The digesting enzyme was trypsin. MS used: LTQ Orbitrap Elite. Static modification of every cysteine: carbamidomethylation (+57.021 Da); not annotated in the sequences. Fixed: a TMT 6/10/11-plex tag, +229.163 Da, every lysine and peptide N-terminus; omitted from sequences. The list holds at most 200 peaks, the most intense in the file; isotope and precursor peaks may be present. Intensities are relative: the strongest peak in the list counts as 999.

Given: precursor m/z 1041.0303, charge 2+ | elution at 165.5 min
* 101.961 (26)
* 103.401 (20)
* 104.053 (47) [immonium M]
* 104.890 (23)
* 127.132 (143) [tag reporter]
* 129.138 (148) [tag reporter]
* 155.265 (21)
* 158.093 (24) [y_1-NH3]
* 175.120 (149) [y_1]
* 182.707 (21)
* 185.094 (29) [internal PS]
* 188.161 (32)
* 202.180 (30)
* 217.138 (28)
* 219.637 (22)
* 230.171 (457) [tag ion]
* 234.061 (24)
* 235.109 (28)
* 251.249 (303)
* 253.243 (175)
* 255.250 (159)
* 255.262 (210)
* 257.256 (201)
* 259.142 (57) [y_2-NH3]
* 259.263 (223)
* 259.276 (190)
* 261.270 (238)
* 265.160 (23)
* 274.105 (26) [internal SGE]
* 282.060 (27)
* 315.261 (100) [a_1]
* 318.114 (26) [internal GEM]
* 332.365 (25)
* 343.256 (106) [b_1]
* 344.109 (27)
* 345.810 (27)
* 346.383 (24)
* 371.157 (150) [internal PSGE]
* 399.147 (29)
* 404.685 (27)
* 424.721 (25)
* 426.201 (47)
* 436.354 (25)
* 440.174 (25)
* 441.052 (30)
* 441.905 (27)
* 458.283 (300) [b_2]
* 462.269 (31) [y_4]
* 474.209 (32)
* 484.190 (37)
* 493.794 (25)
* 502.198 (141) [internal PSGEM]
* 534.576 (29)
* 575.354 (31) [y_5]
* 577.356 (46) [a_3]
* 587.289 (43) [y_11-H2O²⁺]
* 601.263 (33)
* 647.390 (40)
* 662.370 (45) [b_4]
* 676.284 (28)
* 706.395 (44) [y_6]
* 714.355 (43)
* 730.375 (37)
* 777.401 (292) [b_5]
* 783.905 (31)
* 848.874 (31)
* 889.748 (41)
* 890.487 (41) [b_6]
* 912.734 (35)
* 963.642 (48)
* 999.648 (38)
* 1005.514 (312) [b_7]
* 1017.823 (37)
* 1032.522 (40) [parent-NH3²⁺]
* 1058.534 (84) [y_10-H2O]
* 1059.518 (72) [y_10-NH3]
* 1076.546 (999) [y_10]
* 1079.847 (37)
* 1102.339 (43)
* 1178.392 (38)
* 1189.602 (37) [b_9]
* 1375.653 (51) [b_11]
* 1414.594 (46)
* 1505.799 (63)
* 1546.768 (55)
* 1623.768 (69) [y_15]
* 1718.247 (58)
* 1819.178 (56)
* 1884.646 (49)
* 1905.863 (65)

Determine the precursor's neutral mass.
That works out to 2080.046 Da: (m/z − 1.00728) × 2.

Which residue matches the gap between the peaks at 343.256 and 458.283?
The two peaks differ by 115.027; this matches aspartate (D), residue mass 115.027.

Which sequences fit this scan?
LDFGDIDPSGEMIVSTR
Probability correct: 90%

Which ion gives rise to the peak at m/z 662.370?
You are looking at b_4 at m/z 662.370, which corresponds to the first 4 residues (LDFG), charge 1+.

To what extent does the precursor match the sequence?
The calculated value is m/z 1041.0248, and the resulting error is +5.3 ppm.